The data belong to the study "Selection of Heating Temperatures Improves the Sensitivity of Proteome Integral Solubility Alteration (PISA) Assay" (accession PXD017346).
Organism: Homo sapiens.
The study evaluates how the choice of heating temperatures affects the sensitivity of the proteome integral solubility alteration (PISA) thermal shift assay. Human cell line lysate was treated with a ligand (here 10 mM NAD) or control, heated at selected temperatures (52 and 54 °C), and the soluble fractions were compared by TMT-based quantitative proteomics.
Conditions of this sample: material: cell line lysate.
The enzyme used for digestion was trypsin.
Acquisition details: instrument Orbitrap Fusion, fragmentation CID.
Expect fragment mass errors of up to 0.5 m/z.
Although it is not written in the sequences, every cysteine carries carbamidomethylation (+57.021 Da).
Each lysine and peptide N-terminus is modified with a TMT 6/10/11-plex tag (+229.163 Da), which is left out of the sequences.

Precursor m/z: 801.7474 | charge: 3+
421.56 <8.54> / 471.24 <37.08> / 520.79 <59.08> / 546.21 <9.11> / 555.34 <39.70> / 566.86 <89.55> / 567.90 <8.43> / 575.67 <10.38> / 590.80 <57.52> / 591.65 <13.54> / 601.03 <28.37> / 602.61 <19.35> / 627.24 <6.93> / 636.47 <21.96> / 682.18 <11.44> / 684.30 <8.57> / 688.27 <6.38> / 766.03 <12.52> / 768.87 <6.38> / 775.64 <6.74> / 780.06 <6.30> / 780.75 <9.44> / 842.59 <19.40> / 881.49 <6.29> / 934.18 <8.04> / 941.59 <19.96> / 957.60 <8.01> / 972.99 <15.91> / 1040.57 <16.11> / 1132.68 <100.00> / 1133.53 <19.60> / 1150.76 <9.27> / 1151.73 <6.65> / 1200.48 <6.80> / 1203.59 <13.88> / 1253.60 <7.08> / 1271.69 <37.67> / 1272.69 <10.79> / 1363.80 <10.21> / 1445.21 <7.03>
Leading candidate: VPADTEVVCAPPTAYID(-h2o)FAR
Chance of being right: 35%
Neutral mass: 2402.220 Da
Peak assignments:
  1132.68 y10
  566.86 y10^2+
  1203.59 y11 +A
  602.61 y11^2+
  1363.80 y12 +C
  682.18 y12^2+
  842.59 b6
  941.59 b7 +V
  471.24 b7^2+
  1040.57 b8 +V
  520.79 b8^2+
  1200.48 b9 +C
  601.03 b9^2+
  1271.69 b10 +A
  636.47 b10^2+
  957.60 b16^2+
  1253.60 b10-18
  627.24 b10-18^2+
  1133.53 y10 iso1
  1272.69 b10 iso1